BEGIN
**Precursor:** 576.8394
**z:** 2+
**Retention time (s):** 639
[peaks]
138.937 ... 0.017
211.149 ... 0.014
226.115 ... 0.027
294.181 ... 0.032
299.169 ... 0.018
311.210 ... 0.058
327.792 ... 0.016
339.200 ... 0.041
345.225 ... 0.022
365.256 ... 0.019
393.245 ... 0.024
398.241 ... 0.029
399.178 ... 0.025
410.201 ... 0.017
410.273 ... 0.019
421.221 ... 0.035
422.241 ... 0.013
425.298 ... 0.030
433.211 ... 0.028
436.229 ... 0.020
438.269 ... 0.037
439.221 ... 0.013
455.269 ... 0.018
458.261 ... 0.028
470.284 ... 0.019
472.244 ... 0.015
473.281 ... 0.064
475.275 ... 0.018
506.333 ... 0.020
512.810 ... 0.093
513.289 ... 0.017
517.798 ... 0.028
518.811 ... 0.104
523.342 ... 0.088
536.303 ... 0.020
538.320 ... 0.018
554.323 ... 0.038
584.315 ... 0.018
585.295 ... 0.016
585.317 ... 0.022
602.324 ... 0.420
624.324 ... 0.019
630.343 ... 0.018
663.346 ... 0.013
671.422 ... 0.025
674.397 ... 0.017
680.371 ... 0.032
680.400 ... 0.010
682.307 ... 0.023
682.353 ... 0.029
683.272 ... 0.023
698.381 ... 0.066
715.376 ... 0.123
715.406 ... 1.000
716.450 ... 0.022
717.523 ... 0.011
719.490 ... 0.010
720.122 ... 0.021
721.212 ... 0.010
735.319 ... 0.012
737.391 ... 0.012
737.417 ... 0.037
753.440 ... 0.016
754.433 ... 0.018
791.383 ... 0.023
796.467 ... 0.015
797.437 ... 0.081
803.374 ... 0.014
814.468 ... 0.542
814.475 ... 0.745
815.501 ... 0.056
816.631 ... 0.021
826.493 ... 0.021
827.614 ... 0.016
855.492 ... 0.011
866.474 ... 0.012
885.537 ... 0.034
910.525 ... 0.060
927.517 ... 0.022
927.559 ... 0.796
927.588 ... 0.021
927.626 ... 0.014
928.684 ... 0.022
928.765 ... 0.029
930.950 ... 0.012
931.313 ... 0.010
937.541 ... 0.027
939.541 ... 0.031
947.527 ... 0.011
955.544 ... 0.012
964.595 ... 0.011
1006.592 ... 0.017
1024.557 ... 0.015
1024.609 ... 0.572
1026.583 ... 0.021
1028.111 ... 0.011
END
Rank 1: [+57.0215]-APLVLEQGLR [0.90]
Mods: carbamidomethylation on the N-terminus
Chemical formula: C51H89N15O15
Share of listed intensity explained: 64%
Bond coverage: 7 of 9
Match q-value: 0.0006
Protein: Hydroxymethylglutaryl-CoA synthase, mitochondrial (Hmgcs2, P54869)
Residues: 222-231
Species: Mus musculus
Precursor neutral mass: 1151.664 Da
Annotation:
345.23 y3
473.28 y4
602.32 y5
715.41 y6
814.48 y7
927.56 y8
1024.61 y9
512.81 y9^2+
226.12 b2
339.20 b3
438.27 b4
680.40 b6
455.27 y4-H2O
584.32 y5-H2O
585.30 y5-NH3
698.38 y6-NH3
796.47 y7-H2O
910.53 y8-NH3
1006.59 y9-H2O
311.21 a3
410.27 a4
299.17 internal-QGL

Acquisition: The sample analysed here came from Mus musculus. Recorded for this sample: method: nanoLC-MS/MS, timsTOF Pro. The peptides result from digestion with trypsin.